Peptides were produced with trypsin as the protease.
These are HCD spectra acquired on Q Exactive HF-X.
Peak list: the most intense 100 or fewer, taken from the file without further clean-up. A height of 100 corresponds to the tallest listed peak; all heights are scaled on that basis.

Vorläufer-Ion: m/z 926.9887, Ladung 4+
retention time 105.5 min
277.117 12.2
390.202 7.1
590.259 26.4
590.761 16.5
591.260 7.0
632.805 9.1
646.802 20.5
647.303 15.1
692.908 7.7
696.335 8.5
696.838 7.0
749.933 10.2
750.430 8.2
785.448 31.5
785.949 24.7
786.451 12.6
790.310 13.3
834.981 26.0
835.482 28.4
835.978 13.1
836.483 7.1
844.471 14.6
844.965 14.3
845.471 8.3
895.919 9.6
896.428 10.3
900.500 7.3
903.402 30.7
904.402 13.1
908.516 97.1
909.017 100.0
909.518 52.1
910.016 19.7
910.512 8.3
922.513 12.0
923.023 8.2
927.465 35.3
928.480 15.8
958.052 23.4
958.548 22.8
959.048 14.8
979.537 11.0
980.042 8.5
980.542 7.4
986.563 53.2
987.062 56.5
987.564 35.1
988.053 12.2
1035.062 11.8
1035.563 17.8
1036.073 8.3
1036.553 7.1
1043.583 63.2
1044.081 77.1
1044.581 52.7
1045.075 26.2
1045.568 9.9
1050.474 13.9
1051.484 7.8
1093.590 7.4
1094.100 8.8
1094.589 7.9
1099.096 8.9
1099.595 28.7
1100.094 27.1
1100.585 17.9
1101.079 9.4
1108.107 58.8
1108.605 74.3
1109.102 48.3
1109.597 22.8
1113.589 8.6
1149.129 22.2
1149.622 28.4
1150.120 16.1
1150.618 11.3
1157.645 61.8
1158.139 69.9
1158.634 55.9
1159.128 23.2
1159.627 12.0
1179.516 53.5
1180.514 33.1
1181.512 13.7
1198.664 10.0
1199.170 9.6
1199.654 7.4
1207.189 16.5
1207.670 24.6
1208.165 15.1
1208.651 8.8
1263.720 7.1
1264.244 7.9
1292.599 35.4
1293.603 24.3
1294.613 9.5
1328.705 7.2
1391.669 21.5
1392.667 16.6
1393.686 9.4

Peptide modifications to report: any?
Yes, it is modified: oxidation on M6.

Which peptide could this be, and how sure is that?
GHSVFM[+15.9949]DIFELVVENGVFVANPLQERTILMRK, 0.99

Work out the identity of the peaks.
mz,ion
692.908,y11²⁺
749.933,y12²⁺
785.448,y13²⁺
834.981,y14²⁺
908.516,y15²⁺
958.052,y16²⁺
986.563,y17²⁺
1043.583,y18²⁺
1108.107,y19²⁺
1157.645,y20²⁺
1207.189,y21²⁺
1263.720,y22²⁺
790.310,b7
903.402,b8
1050.474,b9
1179.516,b10
590.259,b10²⁺
1292.599,b11
646.802,b11²⁺
1391.669,b12
696.335,b12²⁺
895.919,b16²⁺
1035.062,y18-NH3²⁺
1099.096,y19-H2O²⁺
1099.595,y19-NH3²⁺
1149.129,y20-NH3²⁺
1198.664,y21-NH3²⁺
277.117,internal FE
390.202,internal IFE
590.761,b10²⁺ iso1
591.260,b10²⁺ iso2
647.303,b11²⁺ iso1
696.838,b12²⁺ iso1
750.430,y12²⁺ iso1
785.949,y13²⁺ iso1
786.451,y13²⁺ iso2
835.482,y14²⁺ iso1
835.978,y14²⁺ iso2
836.483,y14²⁺ iso3
896.428,b16²⁺ iso1
904.402,b8 iso1
909.017,y15²⁺ iso1
909.518,y15²⁺ iso2
910.016,y15²⁺ iso3
958.548,y16²⁺ iso1
959.048,y16²⁺ iso2
987.062,y17²⁺ iso1
987.564,y17²⁺ iso2
1035.563,y18-NH3²⁺ iso1
1036.073,y18-NH3²⁺ iso2
1044.081,y18²⁺ iso1
1044.581,y18²⁺ iso2
1045.075,y18²⁺ iso3
1051.484,b9 iso1
1100.094,y19-NH3²⁺ iso1
1108.605,y19²⁺ iso1
1109.102,y19²⁺ iso2
1109.597,y19²⁺ iso3
1149.622,y20-NH3²⁺ iso1
1150.120,y20-NH3²⁺ iso2
1150.618,y20-NH3²⁺ iso3
1158.139,y20²⁺ iso1
1158.634,y20²⁺ iso2
1159.128,y20²⁺ iso3
1180.514,b10 iso1
1181.512,b10 iso2
1199.170,y21-NH3²⁺ iso1
1293.603,b11 iso1
1294.613,b11 iso2
1392.667,b12 iso1

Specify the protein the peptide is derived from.
HECT domain E3 ubiquitin protein ligase 4 (Hectd4, E9Q2E4), residues 437 to 468.

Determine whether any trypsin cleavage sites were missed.
2; cleavage was missed after R26 and R31.